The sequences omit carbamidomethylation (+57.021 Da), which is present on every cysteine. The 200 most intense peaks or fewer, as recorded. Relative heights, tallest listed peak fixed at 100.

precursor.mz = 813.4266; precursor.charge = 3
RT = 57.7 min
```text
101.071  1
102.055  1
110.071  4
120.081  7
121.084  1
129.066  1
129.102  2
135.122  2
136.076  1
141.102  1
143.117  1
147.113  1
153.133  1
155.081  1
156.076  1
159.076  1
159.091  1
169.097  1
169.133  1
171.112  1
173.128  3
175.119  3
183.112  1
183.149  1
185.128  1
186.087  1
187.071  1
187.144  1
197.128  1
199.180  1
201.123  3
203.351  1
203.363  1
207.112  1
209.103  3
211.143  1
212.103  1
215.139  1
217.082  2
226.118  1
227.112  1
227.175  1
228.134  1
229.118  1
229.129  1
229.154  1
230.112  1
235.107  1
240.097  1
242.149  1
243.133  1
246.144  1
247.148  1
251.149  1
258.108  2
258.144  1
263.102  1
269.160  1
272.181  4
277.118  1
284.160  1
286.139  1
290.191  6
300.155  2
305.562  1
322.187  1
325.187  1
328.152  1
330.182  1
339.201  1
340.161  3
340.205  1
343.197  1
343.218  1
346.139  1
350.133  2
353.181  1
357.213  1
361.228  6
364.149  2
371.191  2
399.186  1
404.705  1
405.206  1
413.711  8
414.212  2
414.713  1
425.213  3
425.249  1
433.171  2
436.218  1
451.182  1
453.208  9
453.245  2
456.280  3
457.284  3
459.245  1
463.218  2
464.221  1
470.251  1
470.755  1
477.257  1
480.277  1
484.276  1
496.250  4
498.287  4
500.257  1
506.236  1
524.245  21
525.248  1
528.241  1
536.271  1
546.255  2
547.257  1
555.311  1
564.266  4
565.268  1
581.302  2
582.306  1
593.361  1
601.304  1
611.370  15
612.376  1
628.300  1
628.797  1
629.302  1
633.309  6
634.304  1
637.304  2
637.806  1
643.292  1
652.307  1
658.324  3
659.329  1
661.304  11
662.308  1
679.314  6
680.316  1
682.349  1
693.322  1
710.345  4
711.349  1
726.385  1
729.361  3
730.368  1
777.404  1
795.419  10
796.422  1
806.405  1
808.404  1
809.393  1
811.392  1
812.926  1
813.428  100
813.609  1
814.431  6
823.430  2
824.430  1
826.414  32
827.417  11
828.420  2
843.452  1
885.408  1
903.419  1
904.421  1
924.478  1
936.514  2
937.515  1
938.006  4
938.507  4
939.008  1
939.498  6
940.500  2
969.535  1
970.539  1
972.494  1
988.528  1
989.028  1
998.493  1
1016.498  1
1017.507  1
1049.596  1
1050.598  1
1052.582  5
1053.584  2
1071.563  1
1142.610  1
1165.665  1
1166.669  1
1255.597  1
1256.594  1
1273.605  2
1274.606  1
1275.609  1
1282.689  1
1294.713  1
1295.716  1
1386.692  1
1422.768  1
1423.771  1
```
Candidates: {"LSFDTPGGQIQEILLPAGTTSHR": "high"}
PTMs: none
Elemental formula: C107H172N30O35
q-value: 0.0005
Observed mass: 2437.258 Da
Residues whose order the peaks leave open: L1-S2, F3-D4, P6-Q9, T20-H22
Labelled peaks:
175.12 y1 +R
500.26 y4 +TSH
601.30 y5 +T
658.32 y6 +G
729.36 y7 +A
826.41 y8 +P
413.71 y8++
939.50 y9 +L
470.25 y9++
1052.58 y10 +L
1165.67 y11 +I
1294.71 y12 +E
1422.77 y13 +Q
938.01 y18++
988.53 y19++ +T
201.12 b2 +LS
463.22 b4 +FD
564.27 b5 +T
903.42 b9
1016.50 b10 +I
1273.61 b12 +QE
1386.69 b13 +I
808.40 y8-H2O
809.39 y8-NH3
404.71 y8-H2O++
183.11 b2-H2O
330.18 b3-H2O
546.26 b5-H2O
885.41 b9-H2O
998.49 b10-H2O
1255.60 b12-H2O
173.13 a2
536.27 a5
813.43 p+++
212.10 internal-PGG
226.12 internal-PAG
230.11 internal-AGT
339.20 internal-LPAG
340.16 internal-PGGQ
346.14 internal-FDT-H2O
350.13 internal-SFD
353.18 internal-IQE-H2O
364.15 internal-FDT
371.19 internal-IQE
451.18 internal-SFDT
453.25 internal-PGGQI
484.28 internal-IQEI
581.30 internal-PGGQIQ
101.07 Imm-Q
102.06 Imm-E
110.07 Imm-H
120.08 Imm-F
121.08 Imm-F isotope
405.21 y8-H2O++ isotope
414.21 y8++ isotope
414.71 y8++ 2nd isotope
464.22 b4 isotope
470.76 y9++ isotope
547.26 b5-H2O isotope
565.27 b5 isotope
582.31 internal-PGGQIQ isotope
659.33 y6 isotope
730.37 y7 isotope
827.42 y8 isotope
828.42 y8 2nd isotope
904.42 b9 isotope
938.51 y18++ isotope
939.01 y18++ 2nd isotope
940.50 y9 isotope
989.03 y19++ isotope
1017.51 b10 isotope
1053.58 y10 isotope
1166.67 y11 isotope
1256.59 b12-H2O isotope
1274.61 b12 isotope
1275.61 b12 2nd isotope
1295.72 y12 isotope
1423.77 y13 isotope

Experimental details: This one is from Mus musculus. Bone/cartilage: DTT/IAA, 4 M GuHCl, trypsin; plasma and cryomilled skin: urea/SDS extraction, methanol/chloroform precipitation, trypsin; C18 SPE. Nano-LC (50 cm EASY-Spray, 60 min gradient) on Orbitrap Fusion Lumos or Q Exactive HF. Conditions of this sample: treatment: pulsed SILAC heavy lysine diet. Digestion of the proteins employed trypsin. These are HCD spectra.